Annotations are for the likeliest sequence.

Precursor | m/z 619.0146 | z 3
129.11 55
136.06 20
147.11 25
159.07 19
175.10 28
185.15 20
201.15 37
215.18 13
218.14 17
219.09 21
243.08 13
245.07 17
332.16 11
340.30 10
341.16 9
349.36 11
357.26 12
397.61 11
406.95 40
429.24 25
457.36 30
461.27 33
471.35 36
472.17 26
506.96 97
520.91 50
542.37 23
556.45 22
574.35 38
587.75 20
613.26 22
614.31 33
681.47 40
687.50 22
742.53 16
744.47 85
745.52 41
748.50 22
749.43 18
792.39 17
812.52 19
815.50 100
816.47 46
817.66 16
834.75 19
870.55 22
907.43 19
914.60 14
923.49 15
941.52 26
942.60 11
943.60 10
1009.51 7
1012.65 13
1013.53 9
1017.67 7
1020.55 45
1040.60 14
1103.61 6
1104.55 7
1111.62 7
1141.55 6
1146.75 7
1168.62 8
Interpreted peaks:
m/z 147.11: y(1)+ +K
m/z 218.14: y(2)+ +A
m/z 461.27: y(4)+ +NE
m/z 574.35: y(5)+ +I
m/z 687.50: y(6)+ +I
m/z 744.47: y(7)+ +G
m/z 815.50: y(8)+ +A
m/z 914.60: y(9)+ +V
m/z 349.36: b(6)++
m/z 812.52: b(7)+ +D
m/z 406.95: b(7)++
m/z 941.52: b(8)+ +E
m/z 471.35: b(8)++
m/z 1040.60: b(9)+ +V
m/z 520.91: b(9)++
m/z 1111.62: b(10)+ +A
m/z 556.45: b(10)++
m/z 1168.62: b(11)+ +G
m/z 129.11: y(1)-H2O+
m/z 201.15: y(2)-NH3+
m/z 1141.55: y(11)-NH3+
m/z 923.49: b(8)-H2O+
m/z 613.26: prec-H2O+++
m/z 745.52: y(7)+ isotope
m/z 816.47: y(8)+ isotope
m/z 942.60: b(8)+ isotope
ID: IRKEGLDEVAGIINEAK [99%]
Mods: none; Molecular formula: C80H139N23O27; Theoretical neutral mass: 1854.0211 Da; Bonds covered: 10 of 16; Source protein: Cytoskeleton-associated protein 5 (Ckap5, A2AGT5); Taxon: Mus musculus; Stretches of unproven order: I1-L6, N14-E15

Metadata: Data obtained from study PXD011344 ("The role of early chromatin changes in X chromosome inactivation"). The origin of the sample is Mus musculus. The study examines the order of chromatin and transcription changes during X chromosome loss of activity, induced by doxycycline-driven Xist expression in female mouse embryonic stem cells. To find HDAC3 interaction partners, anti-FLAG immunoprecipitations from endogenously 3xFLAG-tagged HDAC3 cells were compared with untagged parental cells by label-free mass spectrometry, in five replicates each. Recorded for this sample: strain: TX1072 female embryonic stem cell line or derived clone; material: embryonic stem cell nuclear extract; extract: anti-FLAG immunoprecipitation, on-bead digest. The sample was digested using trypsin. Instrument: Orbitrap Fusion; fragmentation: HCD. Low-resolution MS/MS; allow 0.5 m/z on fragment masses.